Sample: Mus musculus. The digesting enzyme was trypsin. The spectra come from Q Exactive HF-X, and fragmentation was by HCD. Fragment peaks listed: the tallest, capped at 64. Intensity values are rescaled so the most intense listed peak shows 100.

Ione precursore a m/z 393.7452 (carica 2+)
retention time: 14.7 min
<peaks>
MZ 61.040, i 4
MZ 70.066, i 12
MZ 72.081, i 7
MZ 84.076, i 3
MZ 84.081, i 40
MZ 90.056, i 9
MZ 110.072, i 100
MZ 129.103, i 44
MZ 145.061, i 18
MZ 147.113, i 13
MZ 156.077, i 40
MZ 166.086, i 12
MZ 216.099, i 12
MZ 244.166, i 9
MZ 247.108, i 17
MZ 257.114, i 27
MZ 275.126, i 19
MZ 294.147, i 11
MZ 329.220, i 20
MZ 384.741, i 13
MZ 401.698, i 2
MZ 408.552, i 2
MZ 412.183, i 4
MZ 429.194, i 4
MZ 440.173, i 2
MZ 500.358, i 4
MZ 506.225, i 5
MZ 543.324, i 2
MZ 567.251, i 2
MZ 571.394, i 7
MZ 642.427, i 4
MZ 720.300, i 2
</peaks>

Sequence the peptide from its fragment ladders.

Given a precursor m/z of 393.7452 and a charge of 2+, the neutral mass equals 785.476 Da.

From the C-terminus, the y series, with water plus one proton (19.018) as its origin:
y1 147.113: +128.095 = K
y2 244.166: +97.053 = P
y4 500.358: +256.192 = a mass that would fit K + K
y5 571.394: +71.036 = A
y6 642.427: +71.033 = A
Interval from the last y ion to the full peptide (MH+): 144.06 = a gap (could be G + S, in either order)

b series from the N-terminal end, starting value H+ (1.007):
b2 145.061: +144.054 = a gap (could be G + S, in either order)
b3 216.099: +71.038 = A
b ion 543.324: +327.225 = unidentified residues
Delta mass, final b ion to full peptide (MH+ minus water): 225.15 = a gap (could be K + P, in either order)

Putting the steps together: <gap 144.054>AA<gap 256.192>PK. This is not a full sequence.

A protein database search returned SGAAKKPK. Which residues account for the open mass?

- SG: calculated 144.053, observed 144.054
- KK: calculated 256.190, observed 256.192
Calculated mass 785.476 Da; observed 785.476 Da.

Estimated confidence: 0.99
Matched peaks: 70.07 -> Imm-P, 84.08 -> Imm-K-NH3, 129.10 -> y_1-H2O, 145.06 -> b_2, 147.11 -> y_1, 216.10 -> b_3, 244.17 -> y_2, 384.74 -> precursor-H2O²⁺, 500.36 -> y_4, 543.32 -> b_6, 571.39 -> y_5, 642.43 -> y_6